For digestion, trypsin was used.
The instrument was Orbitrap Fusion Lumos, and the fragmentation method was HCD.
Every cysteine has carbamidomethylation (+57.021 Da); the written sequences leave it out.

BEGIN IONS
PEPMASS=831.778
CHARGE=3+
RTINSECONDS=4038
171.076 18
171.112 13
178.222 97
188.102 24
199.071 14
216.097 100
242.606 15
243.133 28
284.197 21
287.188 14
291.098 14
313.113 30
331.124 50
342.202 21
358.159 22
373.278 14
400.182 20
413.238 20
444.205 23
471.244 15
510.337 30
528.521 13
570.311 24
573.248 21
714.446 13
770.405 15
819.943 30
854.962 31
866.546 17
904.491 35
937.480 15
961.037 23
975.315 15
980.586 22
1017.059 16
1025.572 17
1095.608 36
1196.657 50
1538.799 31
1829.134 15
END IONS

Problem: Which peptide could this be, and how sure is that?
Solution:
* NTDIEIVAVNDLTDNATLAHLLK (secure)

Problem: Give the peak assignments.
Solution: int. VA = 171.112, a2 = 188.102, b2-NH3 = 199.071, b2 = 216.097, int. IE = 243.133, int. IVA = 284.197, b3-H2O = 313.113, b3 = 331.124, int. EIV = 342.202, int. DIE = 358.159, y3 = 373.278, int. AVND = 400.182, int. EIVA = 413.238, b4 = 444.205, int. DIEI = 471.244, y4 = 510.337, b5 = 573.248, y16^2 = 854.962, y8 = 866.546, y17^2 = 904.491, y18^2 = 961.037, y9 = 980.586, y10 = 1095.608, y11 = 1196.657, y14 = 1538.799

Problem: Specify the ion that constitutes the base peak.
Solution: The identity of the m/z 216.097 peak is b2: the first 2 residues (NT), charge 1+.

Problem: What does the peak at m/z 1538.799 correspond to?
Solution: The ion observed at m/z 1538.799 is y14. It represents the last 14 residues (NDLTDNATLAHLLK), charge 1+.

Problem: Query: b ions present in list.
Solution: b2, b3, b4 and b5.